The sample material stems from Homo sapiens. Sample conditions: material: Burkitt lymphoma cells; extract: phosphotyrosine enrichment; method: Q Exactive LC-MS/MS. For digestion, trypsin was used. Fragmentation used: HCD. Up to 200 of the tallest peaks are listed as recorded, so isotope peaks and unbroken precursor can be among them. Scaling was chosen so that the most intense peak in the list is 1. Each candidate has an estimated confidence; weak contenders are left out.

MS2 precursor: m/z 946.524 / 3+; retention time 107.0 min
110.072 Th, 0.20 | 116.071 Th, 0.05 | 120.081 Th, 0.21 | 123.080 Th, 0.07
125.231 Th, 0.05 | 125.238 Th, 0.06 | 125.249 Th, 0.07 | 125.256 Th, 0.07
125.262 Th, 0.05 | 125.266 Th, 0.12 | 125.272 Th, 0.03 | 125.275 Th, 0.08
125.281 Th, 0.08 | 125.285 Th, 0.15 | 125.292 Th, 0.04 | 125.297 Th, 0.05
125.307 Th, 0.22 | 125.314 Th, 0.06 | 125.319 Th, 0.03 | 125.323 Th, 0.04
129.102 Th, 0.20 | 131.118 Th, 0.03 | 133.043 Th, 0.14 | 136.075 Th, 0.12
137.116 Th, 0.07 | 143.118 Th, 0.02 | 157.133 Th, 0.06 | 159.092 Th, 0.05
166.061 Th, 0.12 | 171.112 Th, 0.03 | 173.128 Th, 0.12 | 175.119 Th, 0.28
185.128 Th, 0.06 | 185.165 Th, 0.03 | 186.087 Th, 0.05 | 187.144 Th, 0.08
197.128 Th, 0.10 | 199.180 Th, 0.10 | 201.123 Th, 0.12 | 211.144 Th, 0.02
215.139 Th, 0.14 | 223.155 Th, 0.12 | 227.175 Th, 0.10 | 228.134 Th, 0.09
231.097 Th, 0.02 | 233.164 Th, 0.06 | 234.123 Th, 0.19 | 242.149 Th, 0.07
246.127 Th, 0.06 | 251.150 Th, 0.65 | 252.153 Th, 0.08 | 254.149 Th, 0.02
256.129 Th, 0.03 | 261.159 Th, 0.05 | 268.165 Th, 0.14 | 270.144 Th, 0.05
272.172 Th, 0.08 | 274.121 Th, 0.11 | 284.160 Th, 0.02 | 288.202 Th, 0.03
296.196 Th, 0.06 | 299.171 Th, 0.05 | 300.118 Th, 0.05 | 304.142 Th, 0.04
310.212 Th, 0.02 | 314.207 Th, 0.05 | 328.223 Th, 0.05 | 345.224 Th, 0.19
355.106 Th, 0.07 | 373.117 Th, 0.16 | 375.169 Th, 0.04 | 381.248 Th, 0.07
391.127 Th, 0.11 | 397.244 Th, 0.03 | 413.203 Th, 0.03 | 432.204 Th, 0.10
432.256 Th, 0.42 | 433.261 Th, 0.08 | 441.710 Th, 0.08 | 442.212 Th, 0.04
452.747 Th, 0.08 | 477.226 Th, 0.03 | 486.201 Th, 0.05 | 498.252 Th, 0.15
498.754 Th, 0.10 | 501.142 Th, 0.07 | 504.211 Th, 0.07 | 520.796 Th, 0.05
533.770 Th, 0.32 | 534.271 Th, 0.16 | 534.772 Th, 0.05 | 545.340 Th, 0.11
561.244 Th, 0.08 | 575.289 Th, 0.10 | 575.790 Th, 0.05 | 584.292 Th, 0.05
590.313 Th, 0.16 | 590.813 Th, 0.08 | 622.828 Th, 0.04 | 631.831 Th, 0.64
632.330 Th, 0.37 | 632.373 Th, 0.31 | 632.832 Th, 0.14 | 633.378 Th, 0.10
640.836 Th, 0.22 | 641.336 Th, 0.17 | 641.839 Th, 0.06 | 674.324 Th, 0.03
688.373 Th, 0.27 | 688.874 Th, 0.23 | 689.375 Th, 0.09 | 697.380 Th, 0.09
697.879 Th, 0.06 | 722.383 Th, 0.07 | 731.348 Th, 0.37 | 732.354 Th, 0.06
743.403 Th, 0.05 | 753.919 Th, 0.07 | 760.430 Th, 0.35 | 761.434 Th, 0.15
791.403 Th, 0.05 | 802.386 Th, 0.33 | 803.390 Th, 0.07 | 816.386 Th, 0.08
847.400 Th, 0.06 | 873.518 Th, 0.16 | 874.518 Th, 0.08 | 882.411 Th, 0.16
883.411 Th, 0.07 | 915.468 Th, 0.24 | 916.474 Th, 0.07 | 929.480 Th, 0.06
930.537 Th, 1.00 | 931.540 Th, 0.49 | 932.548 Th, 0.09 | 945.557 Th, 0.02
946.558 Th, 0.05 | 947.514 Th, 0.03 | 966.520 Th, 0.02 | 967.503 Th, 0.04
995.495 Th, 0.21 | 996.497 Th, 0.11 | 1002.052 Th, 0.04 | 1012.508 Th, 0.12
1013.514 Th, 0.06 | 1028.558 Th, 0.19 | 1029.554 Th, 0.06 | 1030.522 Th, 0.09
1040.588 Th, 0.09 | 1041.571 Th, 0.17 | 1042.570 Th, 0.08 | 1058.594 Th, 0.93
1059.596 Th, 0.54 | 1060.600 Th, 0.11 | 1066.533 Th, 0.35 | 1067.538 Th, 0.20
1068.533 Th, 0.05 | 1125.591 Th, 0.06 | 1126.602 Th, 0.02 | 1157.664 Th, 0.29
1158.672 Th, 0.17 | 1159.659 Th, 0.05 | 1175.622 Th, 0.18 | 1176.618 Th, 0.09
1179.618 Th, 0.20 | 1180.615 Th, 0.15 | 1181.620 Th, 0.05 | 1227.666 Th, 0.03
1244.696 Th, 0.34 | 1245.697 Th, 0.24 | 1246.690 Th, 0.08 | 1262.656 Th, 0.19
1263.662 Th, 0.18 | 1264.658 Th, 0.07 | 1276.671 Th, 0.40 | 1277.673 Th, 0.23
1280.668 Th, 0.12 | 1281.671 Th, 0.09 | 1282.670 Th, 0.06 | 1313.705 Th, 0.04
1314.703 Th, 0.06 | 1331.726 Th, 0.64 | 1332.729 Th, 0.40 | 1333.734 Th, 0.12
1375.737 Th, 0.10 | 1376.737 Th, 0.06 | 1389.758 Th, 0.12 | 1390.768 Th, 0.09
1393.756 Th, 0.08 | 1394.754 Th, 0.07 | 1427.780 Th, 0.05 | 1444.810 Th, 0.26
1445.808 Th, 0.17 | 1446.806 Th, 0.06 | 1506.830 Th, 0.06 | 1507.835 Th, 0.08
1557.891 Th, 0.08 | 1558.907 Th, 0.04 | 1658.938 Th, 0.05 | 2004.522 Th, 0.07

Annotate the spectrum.
175.119 y1 | 288.202 y2 | 345.224 y3 | 432.256 y4 | 545.340 y5 | 632.373 y6 | 760.430 y7 | 873.518 y8 | 930.537 y9 | 1058.594 y10 | 1157.664 y11 | 1244.696 y12 | 1331.726 y13 | 1444.810 y14 | 1557.891 y15 | 1658.938 y16 | 251.150 b2 | 722.383 b7 | 882.411 b8 | 441.710 b8^2+ | 995.495 b9 | 498.252 b9^2+ | 1066.533 b10 | 533.770 b10^2+ | 1179.618 b11 | 590.313 b11^2+ | 1280.668 b12 | 640.836 b12^2+ | 1393.756 b13 | 697.380 b13^2+ | 1506.830 b14 | 753.919 b14^2+ | 743.403 y7-NH3 | 1040.588 y10-H2O | 1041.571 y10-NH3 | 520.796 y10-H2O^2+ | 1227.666 y12-NH3 | 1313.705 y13-H2O | 1314.703 y13-NH3 | 1427.780 y14-NH3 | 1262.656 b12-H2O | 631.831 b12-H2O^2+ | 1375.737 b13-H2O | 688.373 b13-H2O^2+ | 223.155 a2 | 967.503 a9 | 143.118 int GL-CO | 157.133 int LA-CO | 171.112 int GL | 173.128 int SL-CO | 185.128 int LA | 186.087 int QG | 187.144 int LT-CO | 197.128 int LT-H2O | 199.180 int LL-CO | 201.123 int SL | 215.139 int LT | 227.175 int LL | 228.134 int VQ | 242.149 int LQ | 246.127 int LC[Carbamidomethyl]-CO | 274.121 int LC[Carbamidomethyl] | 296.196 int LLS-H2O | 299.171 int QGL | 310.212 int LTL-H2O | 314.207 int LLS | 328.223 int LTL | 110.072 H immonium | 133.043 C(cam) immonium | 252.153 b2 iso1 | 433.261 y4 iso1 | 442.212 b8^2+ iso1 | 498.754 b9^2+ iso1 | 534.271 b10^2+ iso1 | 534.772 b10^2+ iso2 | 590.813 b11^2+ iso1 | 632.330 b12-H2O^2+ iso1 | 632.832 b12-H2O^2+ iso2 | 633.378 y6 iso1 | 641.336 b12^2+ iso1 | 641.839 b12^2+ iso2 | 688.874 b13-H2O^2+ iso1 | 689.375 b13-H2O^2+ iso2 | 697.879 b13^2+ iso1 | 761.434 y7 iso1 | 874.518 y8 iso1 | 883.411 b8 iso1 | 931.540 y9 iso1 | 932.548 y9 iso2 | 996.497 b9 iso1 | 1042.570 y10-NH3 iso1 | 1059.596 y10 iso1 | 1060.600 y10 iso2 | 1067.538 b10 iso1 | 1068.533 b10 iso2 | 1158.672 y11 iso1 | 1180.615 b11 iso1 | 1181.620 b11 iso2 | 1245.697 y12 iso1 | 1246.690 y12 iso2 | 1263.662 b12-H2O iso1 | 1264.658 b12-H2O iso2 | 1281.671 b12 iso1 | 1282.670 b12 iso2 | 1376.737 b13-H2O iso1 | 1394.754 b13 iso1 | 1445.808 y14 iso1 | 1446.806 y14 iso2 | 1507.835 b14 iso1 | 1558.907 y15 iso1

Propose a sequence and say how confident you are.
LHPSSSLC[Carbamidomethyl]LALTLLSSVQGLQSISGLR - 0.99
Further peaks fit a co-eluting peptide: ETC[Carbamidomethyl]LITFLLAGIEC[Carbamidomethyl]PR/2 at m/z 946.98, with 231.097 b2 | 272.172 y2 | 391.127 b3 | 432.204 y3 | 504.211 b4 | 561.244 y4 | 674.324 y5 | 731.348 y6 | 802.386 y7 | 915.468 y8 | 1028.558 y9 | 1175.622 y10 | 1276.671 y11 | 1332.729 b12 | 1389.758 y12